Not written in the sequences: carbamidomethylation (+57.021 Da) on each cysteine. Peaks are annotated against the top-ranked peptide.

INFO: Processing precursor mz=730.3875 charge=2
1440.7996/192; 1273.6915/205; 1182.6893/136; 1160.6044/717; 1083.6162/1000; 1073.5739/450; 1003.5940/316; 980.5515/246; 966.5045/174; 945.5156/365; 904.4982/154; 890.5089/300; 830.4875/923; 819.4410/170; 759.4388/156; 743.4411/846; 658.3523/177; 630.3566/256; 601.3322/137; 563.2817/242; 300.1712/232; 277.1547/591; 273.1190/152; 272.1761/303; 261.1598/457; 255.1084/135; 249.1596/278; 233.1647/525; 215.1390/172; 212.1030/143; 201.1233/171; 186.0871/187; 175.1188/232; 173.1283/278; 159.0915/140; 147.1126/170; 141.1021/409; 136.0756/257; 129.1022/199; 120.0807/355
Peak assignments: y1 +K at 147.1126 | y9 at 1073.5739 | y10 +S at 1160.6044 | b2 +LW at 300.1712 | y1-H2O at 129.1022 | a2 at 272.1761 | W immonium at 159.0915
Best candidate: LWSEDDEIVILK
Probability: 0.90
Could also be: nothing close
Modified residues: none | Elemental formula: C67H106N14O22 | Monoisotopic mass: 1458.7606 Da | Precursor mass error: -0.1 ppm | Bonds covered: 3 of 11 | Measured neutral mass: 1458.760 Da

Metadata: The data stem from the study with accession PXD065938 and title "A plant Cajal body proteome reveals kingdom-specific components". The sample originates from Nicotiana benthamiana. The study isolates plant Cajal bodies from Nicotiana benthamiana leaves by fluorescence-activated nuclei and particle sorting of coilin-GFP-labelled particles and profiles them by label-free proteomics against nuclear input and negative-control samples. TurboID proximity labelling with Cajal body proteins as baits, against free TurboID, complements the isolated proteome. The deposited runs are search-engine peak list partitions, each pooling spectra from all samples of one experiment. Conditions of this sample: material: leaf nuclear fractions and isolated Cajal bodies; extract: fluorescence-activated sorted nuclei and particles, crosslink reversed; method: label-free, Orbitrap Exploris 480, top20 HCD; pooled peak list. Proteolysis was carried out with trypsin. Where isotope peaks gave a fragment's charge, it was converted to its singly charged m/z.